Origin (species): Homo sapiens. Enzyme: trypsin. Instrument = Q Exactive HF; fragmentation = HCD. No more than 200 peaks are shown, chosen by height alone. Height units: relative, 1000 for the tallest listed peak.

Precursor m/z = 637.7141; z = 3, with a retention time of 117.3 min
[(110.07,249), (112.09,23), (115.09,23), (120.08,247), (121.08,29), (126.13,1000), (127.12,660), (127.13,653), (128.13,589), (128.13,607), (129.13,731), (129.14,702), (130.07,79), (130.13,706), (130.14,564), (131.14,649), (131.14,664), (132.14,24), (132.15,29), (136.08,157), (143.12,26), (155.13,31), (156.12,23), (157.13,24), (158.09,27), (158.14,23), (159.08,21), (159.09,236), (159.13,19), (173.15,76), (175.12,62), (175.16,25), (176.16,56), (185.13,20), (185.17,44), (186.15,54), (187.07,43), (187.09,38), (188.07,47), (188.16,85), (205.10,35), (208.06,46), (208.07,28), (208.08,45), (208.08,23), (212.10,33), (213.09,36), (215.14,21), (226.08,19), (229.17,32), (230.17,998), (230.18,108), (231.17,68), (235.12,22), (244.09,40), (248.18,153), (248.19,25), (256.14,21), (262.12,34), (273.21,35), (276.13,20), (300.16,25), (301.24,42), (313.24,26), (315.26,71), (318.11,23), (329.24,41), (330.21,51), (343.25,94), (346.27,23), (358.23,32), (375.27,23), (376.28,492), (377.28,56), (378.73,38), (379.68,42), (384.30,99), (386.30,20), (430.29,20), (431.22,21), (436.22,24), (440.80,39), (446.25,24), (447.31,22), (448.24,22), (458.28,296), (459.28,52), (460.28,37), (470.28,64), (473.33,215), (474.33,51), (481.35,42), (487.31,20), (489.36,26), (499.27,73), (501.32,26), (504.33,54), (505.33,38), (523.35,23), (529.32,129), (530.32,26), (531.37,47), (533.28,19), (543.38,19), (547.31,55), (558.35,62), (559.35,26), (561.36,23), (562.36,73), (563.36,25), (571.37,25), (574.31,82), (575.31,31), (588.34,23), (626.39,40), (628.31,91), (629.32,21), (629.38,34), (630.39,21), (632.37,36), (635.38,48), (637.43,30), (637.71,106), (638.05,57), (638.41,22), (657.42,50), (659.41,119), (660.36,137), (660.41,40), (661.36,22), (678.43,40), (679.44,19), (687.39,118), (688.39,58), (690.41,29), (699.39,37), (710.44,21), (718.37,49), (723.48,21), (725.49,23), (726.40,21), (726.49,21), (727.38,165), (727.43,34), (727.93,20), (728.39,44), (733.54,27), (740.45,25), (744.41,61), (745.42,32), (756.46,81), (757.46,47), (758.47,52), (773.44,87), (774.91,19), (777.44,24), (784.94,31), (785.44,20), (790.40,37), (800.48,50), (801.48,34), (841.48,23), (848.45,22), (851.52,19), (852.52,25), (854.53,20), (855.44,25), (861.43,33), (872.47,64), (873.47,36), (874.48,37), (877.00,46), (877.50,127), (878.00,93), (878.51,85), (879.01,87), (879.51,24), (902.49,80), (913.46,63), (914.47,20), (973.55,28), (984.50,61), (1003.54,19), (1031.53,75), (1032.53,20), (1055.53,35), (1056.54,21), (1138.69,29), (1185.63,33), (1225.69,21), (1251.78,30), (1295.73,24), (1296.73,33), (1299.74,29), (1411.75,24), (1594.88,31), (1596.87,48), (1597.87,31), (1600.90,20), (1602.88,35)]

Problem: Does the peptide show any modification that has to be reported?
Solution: Yes, it carries a TMT 6/10/11-plex tag on the N-terminus, a TMT 6/10/11-plex tag on K9 and a TMT 6/10/11-plex tag on K10.

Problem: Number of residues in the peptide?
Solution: Residue count: 10.

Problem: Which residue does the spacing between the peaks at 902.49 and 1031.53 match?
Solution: The residue matching the gap of 129.04 is glutamate (E), residue mass 129.04.

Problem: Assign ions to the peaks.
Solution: 120.08 (Imm-F), 121.08 (Imm-F M+1), 126.13 (reporter), 127.12 (reporter), 127.13 (reporter), 128.13 (reporter), 128.13 (reporter), 129.13 (reporter), 129.14 (reporter), 130.13 (reporter), 130.14 (reporter), 131.14 (reporter), 131.14 (reporter), 132.14 (reporter M+1), 132.15 (reporter M+1), 230.17 (whole tag), 231.17 (whole tag M+1), 315.26 (a1), 318.11 (internal DAM), 343.25 (b1), 376.28 (y1), 377.28 (y1 M+1), 430.29 (a2), 440.80 (y3++), 458.28 (b2), 501.32 (a3), 505.33 (y4++), 529.32 (b3), 530.32 (b3 M+1), 626.39 (y6++), 632.37 (a4), 637.71 (precursor+++), 638.05 (precursor+++ M+1), 660.36 (b4), 661.36 (b4 M+1), 727.43 (y8++), 727.93 (y8++ M+1), 733.54 (y2), 773.44 (b5), 784.94 (y9++), 785.44 (y9++ M+1), 902.49 (b6), 1003.54 (a7), 1031.53 (b7), 1032.53 (b7 M+1), 1138.69 (y5), 1251.78 (y6)

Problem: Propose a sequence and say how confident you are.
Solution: [TMT6plex]-LDAMLEEFK[TMT6plex]K[TMT6plex]
How sure: 99%
Close rivals: -